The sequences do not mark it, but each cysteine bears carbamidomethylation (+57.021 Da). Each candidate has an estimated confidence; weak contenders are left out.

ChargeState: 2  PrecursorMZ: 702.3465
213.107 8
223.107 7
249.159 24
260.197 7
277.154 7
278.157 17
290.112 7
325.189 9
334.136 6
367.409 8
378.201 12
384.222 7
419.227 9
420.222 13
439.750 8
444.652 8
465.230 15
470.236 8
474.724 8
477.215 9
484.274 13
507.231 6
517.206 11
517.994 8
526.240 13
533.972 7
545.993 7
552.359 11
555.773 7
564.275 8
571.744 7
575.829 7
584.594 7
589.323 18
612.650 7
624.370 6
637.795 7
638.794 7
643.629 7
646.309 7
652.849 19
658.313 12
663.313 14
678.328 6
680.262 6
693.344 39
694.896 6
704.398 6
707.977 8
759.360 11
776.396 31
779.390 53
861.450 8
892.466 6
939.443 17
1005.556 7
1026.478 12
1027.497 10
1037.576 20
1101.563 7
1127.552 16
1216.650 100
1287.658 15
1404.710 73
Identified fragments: {"a(2)": 249.159, "y(2)": 260.197, "b(2)": 277.154, "b(3)": 378.201, "y(3)": 420.222, "b(4)": 465.230, "y(7)++": 470.236, "int(LDQC)": 517.206, "y(9)++": 564.275, "y(5)": 663.313, "parent-H2O++": 693.344, "y(6)-NH3": 759.360, "y(6)": 776.396, "y(7)": 939.443, "y(8)": 1026.478, "y(9)": 1127.552}
Top candidate: LYTSYLDQCIK
Conf.: very high, 99%
Elemental formula: C63H98N14O20S
Theoretical neutral mass: 1402.6803 Da
Mass error: -1.3 ppm
Cleavages seen: 7 of 10
Protein's organism: Saccharomyces cerevisiae
Observed mass: 1402.678 Da
Residues the ladder does not order: L1-Y2, D7-Q8, I10-K11

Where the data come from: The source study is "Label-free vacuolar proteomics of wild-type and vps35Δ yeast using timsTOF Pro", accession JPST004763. Species of origin: Saccharomyces cerevisiae. Vacuoles were isolated from wild-type and vps35 deletion Saccharomyces cerevisiae grown to stationary phase and analysed by label-free proteomics. The aim was to identify retromer cargoes that accumulate in vacuoles when the retromer subunit Vps35 is missing. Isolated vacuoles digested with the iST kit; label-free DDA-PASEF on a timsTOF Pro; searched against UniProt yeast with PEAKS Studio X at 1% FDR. Experimental condition: strain: BY4741; material: isolated vacuoles; genotype: vps35 deletion; time: stationary phase. For digestion, trypsin was used. Analysis was carried out on timsTOF Pro.